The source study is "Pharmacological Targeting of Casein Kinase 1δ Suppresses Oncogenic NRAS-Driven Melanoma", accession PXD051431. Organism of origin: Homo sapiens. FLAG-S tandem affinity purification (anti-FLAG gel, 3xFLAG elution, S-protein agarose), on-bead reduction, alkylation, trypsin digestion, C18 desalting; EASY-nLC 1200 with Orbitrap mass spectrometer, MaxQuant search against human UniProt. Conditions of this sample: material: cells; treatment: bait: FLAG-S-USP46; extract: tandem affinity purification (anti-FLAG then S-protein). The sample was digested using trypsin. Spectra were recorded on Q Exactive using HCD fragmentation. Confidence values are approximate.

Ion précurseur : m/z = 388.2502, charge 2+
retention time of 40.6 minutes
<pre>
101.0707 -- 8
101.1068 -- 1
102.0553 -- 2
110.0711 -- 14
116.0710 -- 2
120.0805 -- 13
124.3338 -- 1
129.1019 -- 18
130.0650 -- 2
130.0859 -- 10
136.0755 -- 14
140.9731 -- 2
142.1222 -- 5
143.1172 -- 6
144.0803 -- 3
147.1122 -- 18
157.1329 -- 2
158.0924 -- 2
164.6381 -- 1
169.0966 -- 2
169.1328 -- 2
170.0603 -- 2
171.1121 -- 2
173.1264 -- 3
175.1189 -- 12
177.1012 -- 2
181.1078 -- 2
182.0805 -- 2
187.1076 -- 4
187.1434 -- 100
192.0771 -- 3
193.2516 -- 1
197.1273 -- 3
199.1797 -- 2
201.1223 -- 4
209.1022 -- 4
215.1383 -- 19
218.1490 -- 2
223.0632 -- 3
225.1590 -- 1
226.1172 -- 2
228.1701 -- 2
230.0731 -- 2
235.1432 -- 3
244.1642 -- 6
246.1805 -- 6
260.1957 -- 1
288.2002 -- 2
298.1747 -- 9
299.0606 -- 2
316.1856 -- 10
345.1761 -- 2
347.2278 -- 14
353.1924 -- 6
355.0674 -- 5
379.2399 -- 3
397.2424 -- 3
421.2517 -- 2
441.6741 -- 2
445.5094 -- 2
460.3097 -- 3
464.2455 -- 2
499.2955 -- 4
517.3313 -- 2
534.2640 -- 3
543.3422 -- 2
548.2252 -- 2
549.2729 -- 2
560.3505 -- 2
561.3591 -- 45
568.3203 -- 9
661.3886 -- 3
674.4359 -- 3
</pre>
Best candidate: TITITVK (90%)
Mods: none | Molecular formula: C35H66N8O11 | Calculated monoisotopic mass: 774.4851 Da | Matched intensity: 58% | Measured neutral mass: 774.486 Da
Annotation:
187.1434  a2
561.3591  y5
215.1383  b2
129.1019  y1-H2O
147.1122  y1
347.2278  y3
316.1856  b3
130.0859  y1-NH3
298.1747  b3-H2O
246.1805  y2
201.1223  internal TV
379.2399  p-H2O++
173.1264  internal TV-CO
197.1273  b2-H2O
674.4359  y6
460.3097  y4
228.1701  y2-H2O
101.1068  Imm-K